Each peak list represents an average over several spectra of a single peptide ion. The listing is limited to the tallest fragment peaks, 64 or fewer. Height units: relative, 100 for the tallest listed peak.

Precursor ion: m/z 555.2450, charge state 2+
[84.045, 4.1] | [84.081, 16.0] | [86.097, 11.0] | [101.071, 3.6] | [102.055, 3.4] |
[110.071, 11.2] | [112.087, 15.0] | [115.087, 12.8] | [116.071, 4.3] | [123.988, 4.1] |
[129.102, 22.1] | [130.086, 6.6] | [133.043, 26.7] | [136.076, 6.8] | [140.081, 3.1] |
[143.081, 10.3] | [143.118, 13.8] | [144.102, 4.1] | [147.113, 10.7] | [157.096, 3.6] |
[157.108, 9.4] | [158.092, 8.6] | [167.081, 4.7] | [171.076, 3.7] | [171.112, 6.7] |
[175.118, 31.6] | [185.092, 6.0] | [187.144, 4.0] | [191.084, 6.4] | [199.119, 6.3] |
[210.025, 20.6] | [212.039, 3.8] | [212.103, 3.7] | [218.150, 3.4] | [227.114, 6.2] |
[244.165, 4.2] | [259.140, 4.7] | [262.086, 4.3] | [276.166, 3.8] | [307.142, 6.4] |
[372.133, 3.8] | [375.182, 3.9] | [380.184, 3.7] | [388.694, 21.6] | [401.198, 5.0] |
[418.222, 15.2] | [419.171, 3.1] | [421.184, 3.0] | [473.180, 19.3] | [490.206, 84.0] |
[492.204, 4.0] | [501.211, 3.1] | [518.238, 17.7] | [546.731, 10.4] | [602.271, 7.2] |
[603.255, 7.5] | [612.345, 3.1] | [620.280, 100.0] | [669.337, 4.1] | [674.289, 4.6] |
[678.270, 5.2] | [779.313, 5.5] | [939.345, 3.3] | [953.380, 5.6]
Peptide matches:
- RSMDPSC(+57.02)TR	99%
Modified residues: carbamidomethylation on C7; Elemental formula: C41H72N16O16S2; Calculated mass: 1108.4754 Da; Bond coverage: 6 of 8; Residues the ladder does not order: S2-M3, P5-S6
Ions assigned:
* 112.087 = R-NH3 immonium
* 133.043 = C(cam) immonium
* 157.096 = int(PS-CO)
* 157.108 = y1-H2O
* 158.092 = y1-NH3
* 167.081 = int(PS-H2O)
* 175.118 = y1
* 185.092 = int(PS)
* 227.114 = b2-NH3
* 259.140 = y2-NH3
* 262.086 = int(C(+57.02)T)
* 276.166 = y2
* 375.182 = b3
* 419.171 = y3-NH3
* 473.180 = b4-NH3
* 490.206 = b4
* 546.731 = precursor-NH3^2
* 602.271 = y5-H2O
* 603.255 = y5-NH3
* 620.280 = y5
* 674.289 = b6
* 953.380 = y8

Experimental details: Sample: Mus musculus. Fragmentation technique: HCD.